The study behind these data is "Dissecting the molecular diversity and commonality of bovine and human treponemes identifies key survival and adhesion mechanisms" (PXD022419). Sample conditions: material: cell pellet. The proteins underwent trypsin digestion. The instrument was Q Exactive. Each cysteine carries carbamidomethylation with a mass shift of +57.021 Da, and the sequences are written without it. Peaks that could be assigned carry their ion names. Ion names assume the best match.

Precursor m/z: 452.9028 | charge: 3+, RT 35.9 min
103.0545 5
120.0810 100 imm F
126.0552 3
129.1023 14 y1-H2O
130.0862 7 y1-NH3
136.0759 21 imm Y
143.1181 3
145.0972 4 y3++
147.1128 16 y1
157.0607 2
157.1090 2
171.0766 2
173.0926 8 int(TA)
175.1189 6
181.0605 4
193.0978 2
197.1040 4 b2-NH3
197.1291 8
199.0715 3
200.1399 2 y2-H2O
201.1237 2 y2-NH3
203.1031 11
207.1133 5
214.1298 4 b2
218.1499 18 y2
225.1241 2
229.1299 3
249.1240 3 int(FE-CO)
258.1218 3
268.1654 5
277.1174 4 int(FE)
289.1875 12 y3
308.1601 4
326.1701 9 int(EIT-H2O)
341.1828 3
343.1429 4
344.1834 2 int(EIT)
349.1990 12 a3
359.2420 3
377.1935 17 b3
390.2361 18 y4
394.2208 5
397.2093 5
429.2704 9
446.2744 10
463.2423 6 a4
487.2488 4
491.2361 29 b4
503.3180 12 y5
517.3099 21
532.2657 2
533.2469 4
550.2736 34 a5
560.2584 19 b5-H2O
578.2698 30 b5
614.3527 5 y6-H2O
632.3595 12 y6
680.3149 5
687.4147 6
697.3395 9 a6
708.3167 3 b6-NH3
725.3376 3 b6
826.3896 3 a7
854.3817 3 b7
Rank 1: RGYNSFEITAAK
Estimated confidence: 99%
Close rivals: none found
Mods: none
Calculated monoisotopic mass: 1355.6834 Da
Error: +2.4 ppm
Share of listed intensity explained: 74%
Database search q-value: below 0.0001
Protein match: Flagellar filament outer layer protein FlaA (FUT82_03555, A0A0B7GZY4)
Apparently also in the isolation window: ESGLASLAR (2+, m/z 452.25): 175.12 is y1, 359.24 is y3, 446.27 is y4, 517.31 is y5, 687.41 is y7